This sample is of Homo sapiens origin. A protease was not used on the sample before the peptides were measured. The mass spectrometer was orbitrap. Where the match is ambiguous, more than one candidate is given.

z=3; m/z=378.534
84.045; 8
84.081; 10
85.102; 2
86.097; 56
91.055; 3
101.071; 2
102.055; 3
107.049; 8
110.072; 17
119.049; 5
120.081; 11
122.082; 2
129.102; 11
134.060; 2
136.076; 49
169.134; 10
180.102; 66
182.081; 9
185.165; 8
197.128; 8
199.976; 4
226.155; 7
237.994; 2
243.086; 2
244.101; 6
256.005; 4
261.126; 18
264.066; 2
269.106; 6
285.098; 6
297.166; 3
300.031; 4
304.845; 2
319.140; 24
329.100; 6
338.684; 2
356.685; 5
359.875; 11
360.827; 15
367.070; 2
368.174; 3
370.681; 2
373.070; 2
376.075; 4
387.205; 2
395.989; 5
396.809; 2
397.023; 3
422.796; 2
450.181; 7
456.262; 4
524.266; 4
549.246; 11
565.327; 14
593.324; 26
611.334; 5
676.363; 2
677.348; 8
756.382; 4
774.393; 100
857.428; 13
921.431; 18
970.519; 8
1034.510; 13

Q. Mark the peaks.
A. 182.081 = y1, 319.140 = y2, 450.181 = y3, 549.246 = y4, 677.348 = y5, 774.393 = y6, 921.431 = y7, 1034.510 = y8, 857.428 = y7-CH4SO, 970.519 = y8-CH4SO, 185.165 = a2, 226.155 = internal-PK, 261.126 = internal-LM(+15.99), 269.106 = internal-MH, 368.174 = internal-VMH, 456.262 = internal-PKVM, 593.324 = internal-PKVMH, 84.081 = immonium K-NH3, 86.097 = immonium L/I, 110.072 = immonium H, 136.076 = immonium Y

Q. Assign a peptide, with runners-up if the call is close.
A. VLM(+15.99)PKVMHY (near certain)